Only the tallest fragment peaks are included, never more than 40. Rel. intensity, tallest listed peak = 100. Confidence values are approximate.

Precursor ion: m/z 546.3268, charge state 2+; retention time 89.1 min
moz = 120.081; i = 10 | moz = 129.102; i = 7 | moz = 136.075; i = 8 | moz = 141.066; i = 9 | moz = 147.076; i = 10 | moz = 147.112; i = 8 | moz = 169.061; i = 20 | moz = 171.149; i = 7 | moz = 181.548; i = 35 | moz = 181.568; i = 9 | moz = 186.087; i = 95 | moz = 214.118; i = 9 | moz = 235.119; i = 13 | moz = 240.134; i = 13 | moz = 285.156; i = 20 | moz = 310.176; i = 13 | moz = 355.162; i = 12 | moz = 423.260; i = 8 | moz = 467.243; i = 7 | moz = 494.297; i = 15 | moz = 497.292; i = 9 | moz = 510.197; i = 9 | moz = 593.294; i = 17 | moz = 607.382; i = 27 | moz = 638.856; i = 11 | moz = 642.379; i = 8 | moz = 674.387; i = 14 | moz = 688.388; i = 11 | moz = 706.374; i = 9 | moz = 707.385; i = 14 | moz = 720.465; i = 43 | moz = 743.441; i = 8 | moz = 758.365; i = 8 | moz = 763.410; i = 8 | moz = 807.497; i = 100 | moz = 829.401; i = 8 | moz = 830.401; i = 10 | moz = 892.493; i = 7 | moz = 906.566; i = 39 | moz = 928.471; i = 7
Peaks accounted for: 147.112 is y1 +K | 310.176 is y2 +Y | 423.260 is y3 +L | 494.297 is y4 +A | 607.382 is y5 +L | 720.465 is y6 +L | 807.497 is y7 +S | 906.566 is y8 +V | 186.087 is b2 +AN | 285.156 is b3 +V | 129.102 is y1-H2O | 169.061 is b2-NH3 | 355.162 is b4-NH3 | 214.118 is internal NV | 136.075 is immonium Y
Best candidate: ANVSLLALYK
Reliability: 0.99
Other contenders: nothing close
Modifications: none
Backbone bonds with an ion: 8 of 9
Protein: Small ribosomal subunit protein uS12 (Rps23, P62267)
Location: 126-135
Neutral mass: 1090.639 Da
Termini: one end was not made by the enzyme
Residues the ladder does not order: A1-N2

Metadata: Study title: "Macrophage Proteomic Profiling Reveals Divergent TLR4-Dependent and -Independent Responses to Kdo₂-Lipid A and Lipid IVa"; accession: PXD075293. Taxon: Mus musculus. Protein cleavage by trypsin. Which instrument and fragmentation? LTQ Orbitrap Elite and HCD.